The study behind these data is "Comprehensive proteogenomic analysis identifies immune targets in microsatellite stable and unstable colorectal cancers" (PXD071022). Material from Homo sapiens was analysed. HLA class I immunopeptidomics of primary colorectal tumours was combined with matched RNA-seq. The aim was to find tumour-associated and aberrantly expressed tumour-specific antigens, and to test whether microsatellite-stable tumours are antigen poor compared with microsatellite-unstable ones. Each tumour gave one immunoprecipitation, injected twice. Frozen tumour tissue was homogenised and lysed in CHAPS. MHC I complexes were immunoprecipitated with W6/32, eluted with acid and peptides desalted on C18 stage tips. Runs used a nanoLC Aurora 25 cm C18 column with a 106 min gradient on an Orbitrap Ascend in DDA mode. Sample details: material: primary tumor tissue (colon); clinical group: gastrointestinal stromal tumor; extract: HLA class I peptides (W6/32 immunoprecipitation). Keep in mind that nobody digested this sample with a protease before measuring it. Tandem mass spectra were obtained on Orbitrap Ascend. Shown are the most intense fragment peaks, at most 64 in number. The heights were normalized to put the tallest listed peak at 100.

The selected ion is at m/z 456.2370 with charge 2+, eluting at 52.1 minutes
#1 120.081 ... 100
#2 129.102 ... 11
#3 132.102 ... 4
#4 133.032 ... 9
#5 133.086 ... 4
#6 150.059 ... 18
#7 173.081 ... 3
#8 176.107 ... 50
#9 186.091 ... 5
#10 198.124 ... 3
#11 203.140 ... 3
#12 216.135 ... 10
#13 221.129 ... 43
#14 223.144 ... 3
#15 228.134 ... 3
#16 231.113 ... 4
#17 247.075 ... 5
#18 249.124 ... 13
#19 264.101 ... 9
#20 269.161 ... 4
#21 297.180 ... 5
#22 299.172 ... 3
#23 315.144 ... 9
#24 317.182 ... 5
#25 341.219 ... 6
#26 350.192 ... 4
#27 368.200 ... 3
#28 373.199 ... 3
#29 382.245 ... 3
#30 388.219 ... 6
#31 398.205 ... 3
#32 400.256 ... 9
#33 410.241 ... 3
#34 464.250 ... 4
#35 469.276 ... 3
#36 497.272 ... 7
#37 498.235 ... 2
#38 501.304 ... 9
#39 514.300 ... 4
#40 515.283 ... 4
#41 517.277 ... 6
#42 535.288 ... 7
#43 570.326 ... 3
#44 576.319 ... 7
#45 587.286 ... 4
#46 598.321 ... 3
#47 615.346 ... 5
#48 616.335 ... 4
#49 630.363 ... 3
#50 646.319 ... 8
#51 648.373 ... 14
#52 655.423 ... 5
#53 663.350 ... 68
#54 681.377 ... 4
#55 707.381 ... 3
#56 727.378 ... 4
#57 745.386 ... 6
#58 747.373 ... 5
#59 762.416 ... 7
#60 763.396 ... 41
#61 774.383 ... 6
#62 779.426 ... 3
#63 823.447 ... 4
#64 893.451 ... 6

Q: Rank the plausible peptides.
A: FTSKALNM - almost certain

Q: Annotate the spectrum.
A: 120.081 imm F | 150.059 y1 | 198.124 int. SK-H2O | 216.135 int. SK | 221.129 a2 | 228.134 int. LN | 231.113 b2-H2O | 247.075 y2-NH3 | 249.124 b2 | 264.101 y2 | 299.172 int. ALN | 317.182 int. TSK | 373.199 b7-NH3^2 | 388.219 int. TSKA | 400.256 int. SKAL | 464.250 b4 | 517.277 b5-H2O | 535.288 b5 | 576.319 y5 | 630.363 b6-H2O | 646.319 y6-NH3 | 648.373 b6 | 663.350 y6 | 745.386 b7-NH3 | 747.373 y7-NH3 | 762.416 b7

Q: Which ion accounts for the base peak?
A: The peak at m/z 120.081 is the ion imm F, which here means the immonium ion of phenylalanine.

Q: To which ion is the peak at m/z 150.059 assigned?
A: m/z 150.059 = y1; the last residue (M), charge 1+.

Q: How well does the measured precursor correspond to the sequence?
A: With a calculated m/z of 456.2364, the error comes to +1.3 ppm.

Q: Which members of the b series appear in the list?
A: b2, b4, b5, b6 and b7.